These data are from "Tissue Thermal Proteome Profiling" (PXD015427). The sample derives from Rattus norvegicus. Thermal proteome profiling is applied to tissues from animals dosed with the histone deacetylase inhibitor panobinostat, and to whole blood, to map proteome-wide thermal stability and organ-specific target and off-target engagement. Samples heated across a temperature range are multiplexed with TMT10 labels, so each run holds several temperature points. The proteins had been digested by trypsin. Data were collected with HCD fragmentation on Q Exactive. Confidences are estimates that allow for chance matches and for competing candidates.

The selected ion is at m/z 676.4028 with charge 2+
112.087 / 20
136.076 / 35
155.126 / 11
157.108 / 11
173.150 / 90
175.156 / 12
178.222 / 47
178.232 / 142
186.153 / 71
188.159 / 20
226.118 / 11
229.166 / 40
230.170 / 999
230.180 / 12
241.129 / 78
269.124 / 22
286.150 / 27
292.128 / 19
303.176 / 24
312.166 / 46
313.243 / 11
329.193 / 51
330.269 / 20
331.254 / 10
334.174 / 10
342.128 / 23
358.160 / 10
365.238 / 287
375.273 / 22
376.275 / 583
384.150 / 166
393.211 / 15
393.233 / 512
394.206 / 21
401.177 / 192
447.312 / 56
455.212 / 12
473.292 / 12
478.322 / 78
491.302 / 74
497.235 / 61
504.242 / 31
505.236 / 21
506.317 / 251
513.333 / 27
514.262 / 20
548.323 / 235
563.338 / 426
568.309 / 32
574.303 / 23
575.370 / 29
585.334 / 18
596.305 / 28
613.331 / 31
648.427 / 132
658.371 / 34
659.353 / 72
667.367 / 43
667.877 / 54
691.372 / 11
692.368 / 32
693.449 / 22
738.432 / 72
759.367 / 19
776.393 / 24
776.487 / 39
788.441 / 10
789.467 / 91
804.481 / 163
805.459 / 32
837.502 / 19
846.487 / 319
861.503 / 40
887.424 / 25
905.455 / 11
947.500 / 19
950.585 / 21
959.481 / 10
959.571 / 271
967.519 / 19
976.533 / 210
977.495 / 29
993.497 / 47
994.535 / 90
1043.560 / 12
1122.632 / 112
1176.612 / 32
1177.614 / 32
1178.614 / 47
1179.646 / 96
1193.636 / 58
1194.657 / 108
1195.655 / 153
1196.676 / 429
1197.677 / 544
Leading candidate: (tmt)-YLGIQGDK(tmt) 0.99
Modifications: a TMT 6/10/11-plex tag on the N-terminus and a TMT 6/10/11-plex tag on K8 | Chemical formula: C56[13C]8H104N12[15N]2O17 | Error: -0.2 ppm | Share of listed intensity explained: 54% | Backbone bonds with an ion: 6 of 7 | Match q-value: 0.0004 | Precursor neutral mass: 1350.791 Da
Assigned peaks:
m/z 376.28: y1
m/z 491.30: y2
m/z 548.32: y3
m/z 789.47: y5
m/z 846.49: y6
m/z 959.57: y7
m/z 393.23: b1
m/z 506.32: b2
m/z 563.34: b3
m/z 804.48: b5
m/z 861.50: b6
m/z 976.53: b7
m/z 473.29: y2-H2O
m/z 658.37: y4-H2O
m/z 659.35: y4-NH3
m/z 365.24: a1
m/z 478.32: a2
m/z 776.49: a5
m/z 136.08: immonium Y
m/z 230.17: intact tag